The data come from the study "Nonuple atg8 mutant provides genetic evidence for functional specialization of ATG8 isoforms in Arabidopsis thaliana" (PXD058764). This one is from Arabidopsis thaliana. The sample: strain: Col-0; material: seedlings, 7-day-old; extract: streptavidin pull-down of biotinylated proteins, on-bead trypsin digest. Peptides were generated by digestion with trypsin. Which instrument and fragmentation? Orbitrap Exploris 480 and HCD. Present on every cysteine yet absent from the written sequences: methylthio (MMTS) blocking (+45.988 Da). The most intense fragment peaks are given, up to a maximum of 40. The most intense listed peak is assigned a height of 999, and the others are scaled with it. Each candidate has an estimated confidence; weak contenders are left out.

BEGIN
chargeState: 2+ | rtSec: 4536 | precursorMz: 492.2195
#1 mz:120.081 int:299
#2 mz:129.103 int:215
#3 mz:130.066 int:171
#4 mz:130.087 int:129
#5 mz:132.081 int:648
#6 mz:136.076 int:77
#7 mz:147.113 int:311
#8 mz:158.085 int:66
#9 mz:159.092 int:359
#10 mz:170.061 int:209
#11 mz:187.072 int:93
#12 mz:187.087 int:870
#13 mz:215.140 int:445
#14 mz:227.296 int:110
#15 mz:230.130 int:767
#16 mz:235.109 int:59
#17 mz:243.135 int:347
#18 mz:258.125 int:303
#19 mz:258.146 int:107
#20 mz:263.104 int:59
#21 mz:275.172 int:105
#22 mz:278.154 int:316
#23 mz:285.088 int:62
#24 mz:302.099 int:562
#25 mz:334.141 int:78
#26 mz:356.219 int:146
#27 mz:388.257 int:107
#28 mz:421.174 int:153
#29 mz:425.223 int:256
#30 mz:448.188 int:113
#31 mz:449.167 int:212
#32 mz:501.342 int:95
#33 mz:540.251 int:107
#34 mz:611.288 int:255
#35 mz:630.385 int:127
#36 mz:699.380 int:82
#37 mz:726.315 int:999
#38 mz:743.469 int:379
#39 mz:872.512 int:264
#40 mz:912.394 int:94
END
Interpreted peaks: y1 147.113, y2 278.154, y3 425.223, y4 540.251, y5 611.288, y6 726.315, y7 912.394, b2 258.125, y1-H2O 129.103, y1-NH3 130.087, y7-NH3++ 448.188, a2 230.130, DA internal 187.072, DF-CO internal 235.109, DF internal 263.104, DAD internal 302.099, ADF internal 334.141, DADF internal 449.167, immonium F 120.081, immonium W 159.092
Possible sequences:
- AWDADFMK | 99%
PTMs: none; Chemical formula: C45H62N10O13S; Theoretical neutral mass: 982.4219 Da; Share of listed intensity explained: 55%; Bond coverage: 7 of 7; From protein: SKP1-like protein 1A (SKP1A, Q39255); Location: 85-92; Species: Arabidopsis thaliana